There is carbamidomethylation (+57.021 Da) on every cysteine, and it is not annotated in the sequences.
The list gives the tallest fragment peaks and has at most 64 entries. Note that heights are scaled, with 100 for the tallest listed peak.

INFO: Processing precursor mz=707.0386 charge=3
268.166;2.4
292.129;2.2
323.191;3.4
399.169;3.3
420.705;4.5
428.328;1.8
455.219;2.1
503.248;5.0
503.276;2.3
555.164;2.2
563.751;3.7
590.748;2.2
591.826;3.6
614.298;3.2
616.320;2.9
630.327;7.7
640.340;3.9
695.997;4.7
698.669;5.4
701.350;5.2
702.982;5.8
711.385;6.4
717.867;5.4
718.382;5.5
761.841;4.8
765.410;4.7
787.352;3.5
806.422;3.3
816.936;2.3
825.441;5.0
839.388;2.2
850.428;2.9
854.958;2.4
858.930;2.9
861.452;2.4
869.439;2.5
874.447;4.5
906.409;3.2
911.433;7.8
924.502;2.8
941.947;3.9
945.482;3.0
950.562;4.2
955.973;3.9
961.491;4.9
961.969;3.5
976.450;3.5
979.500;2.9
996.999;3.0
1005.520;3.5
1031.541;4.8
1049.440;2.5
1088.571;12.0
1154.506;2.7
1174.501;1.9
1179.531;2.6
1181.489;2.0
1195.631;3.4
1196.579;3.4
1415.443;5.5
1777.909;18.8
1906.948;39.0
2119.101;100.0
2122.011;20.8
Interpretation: LVEEK(+86.04)AFQTLYAHDQLK
How sure: 0.85
Modified residues: hydroxyisobutyrylation on K5; Chemical formula: C97H151N23O30; Monoisotopic mass: 2118.0997 Da; Share of listed intensity explained: 48%; Backbone bonds with an ion: 8 of 16; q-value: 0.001; Organism: Mus musculus; Neutral mass: 2118.094 Da; Order not shown by the fragments: L1-V2, E4-K5, A6-Q8, T9-L10, D14-K17
Peak labels:
ion	m/z
y4	503.276
y5	640.340
y6	711.385
y12++	717.867
y7	874.447
b8	1031.541
y9	1088.571
y14	1777.909
y15	1906.948
parent	2119.101

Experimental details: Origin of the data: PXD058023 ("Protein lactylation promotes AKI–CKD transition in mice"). Species of origin: Mus musculus. Protease: trypsin. What were the spectra measured on? timsTOF Pro. Where isotope peaks gave a fragment's charge, it was converted to its singly charged m/z.